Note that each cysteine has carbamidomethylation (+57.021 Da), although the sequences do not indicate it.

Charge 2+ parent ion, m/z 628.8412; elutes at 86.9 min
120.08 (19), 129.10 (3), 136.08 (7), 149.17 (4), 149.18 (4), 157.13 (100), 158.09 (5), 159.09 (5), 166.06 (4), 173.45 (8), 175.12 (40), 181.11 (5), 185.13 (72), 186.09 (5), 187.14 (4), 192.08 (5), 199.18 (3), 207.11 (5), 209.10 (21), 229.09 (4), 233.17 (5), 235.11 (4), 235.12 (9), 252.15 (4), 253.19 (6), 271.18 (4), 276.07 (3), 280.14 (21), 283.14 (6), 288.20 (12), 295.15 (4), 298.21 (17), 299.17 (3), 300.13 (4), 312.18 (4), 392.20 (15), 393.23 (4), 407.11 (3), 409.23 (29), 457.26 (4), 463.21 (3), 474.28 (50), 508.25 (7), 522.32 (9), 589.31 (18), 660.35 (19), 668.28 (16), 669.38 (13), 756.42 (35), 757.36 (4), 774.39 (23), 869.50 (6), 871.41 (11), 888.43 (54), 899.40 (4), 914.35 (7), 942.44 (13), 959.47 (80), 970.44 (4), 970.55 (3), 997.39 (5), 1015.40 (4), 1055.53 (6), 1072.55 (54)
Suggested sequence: AILANNADWLR
Assignment confidence: 99%
Mods: none | Calculated monoisotopic mass: 1255.6673 Da | Bonds covered: 9 of 10 | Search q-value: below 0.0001 | Protein: Tyrosine--tRNA ligase (tyrS, Q8RH57) | Location: 121-131 | Observed mass: 1255.668 Da | Residues whose order the peaks leave open: A1-I2
Ions assigned:
a2: 157.13
y1-NH3: 158.09
imm W: 159.09
y1: 175.12
b2: 185.13
int(AN): 186.09
int(NN): 229.09
y2-NH3: 271.18
y2: 288.20
b3: 298.21
int(LAN): 299.17
int(ANN): 300.13
y3-NH3: 457.26
y3: 474.28
y4: 589.31
y5: 660.35
y6-NH3: 757.36
y6: 774.39
y7-NH3: 871.41
y7: 888.43
y8-NH3: 942.44
y8: 959.47
y9-NH3: 1055.53
y9: 1072.55

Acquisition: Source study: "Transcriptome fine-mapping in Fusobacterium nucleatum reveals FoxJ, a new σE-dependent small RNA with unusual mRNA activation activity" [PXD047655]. Biological source: Fusobacterium nucleatum subsp. nucleatum ATCC 23726. Sample conditions: strain: ATCC 23726; material: cells; genome: NZ_CP028109.1. The enzyme used for digestion was trypsin. The spectra come from Orbitrap Fusion, and fragmentation was by HCD.